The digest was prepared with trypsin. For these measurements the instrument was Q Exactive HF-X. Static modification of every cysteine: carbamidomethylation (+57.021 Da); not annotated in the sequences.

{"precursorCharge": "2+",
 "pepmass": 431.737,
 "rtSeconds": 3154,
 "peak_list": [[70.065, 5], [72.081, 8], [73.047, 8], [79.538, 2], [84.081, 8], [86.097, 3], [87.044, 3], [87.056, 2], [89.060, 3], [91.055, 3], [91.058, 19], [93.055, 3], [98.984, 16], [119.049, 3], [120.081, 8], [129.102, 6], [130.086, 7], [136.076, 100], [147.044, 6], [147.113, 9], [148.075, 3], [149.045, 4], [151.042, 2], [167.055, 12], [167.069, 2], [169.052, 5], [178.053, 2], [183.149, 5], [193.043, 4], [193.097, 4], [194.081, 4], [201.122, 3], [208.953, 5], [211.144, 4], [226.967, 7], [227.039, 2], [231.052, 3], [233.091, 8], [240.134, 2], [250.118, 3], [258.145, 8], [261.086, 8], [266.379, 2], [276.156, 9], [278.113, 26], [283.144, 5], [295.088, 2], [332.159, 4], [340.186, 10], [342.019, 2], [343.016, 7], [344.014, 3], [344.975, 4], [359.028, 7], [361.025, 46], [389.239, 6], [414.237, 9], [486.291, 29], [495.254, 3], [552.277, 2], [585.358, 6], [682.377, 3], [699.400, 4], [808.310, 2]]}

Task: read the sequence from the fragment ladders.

Precursor m/z 431.737, charge 2+, neutral mass 861.459 Da.

y ions, from the C-terminus, starting at water plus a proton (19.018):
y1 147.113: +128.095 = K
y2 276.156: +129.043 = E
y3 389.239: +113.083 = L/I
y4 486.291: +97.052 = P
y5 585.358: +99.067 = V
y6 699.400: +114.042 = N
Intact peptide (MH+) less the final y ion: 163.07 = Y

Matched peptide: YNVPLEK. Calculated mass: 861.460 Da. The steps do not tell L from I, so the letters chosen there are not shown by the ladders.

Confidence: firm
Marked peaks: 70.065 imm(P); 72.081 imm(V); 84.081 imm(K-NH3); 86.097 imm(L/I); 87.056 imm(N); 129.102 y1-H2O; 130.086 y1-NH3; 136.076 imm(Y); 147.113 y1; 183.149 internal-PL-CO; 211.144 internal-PL; 250.118 a2; 258.145 y2-H2O; 261.086 b2-NH3; 276.156 y2; 278.113 b2; 340.186 internal-PLE; 389.239 y3; 486.291 y4; 585.358 y5; 682.377 y6-NH3; 699.400 y6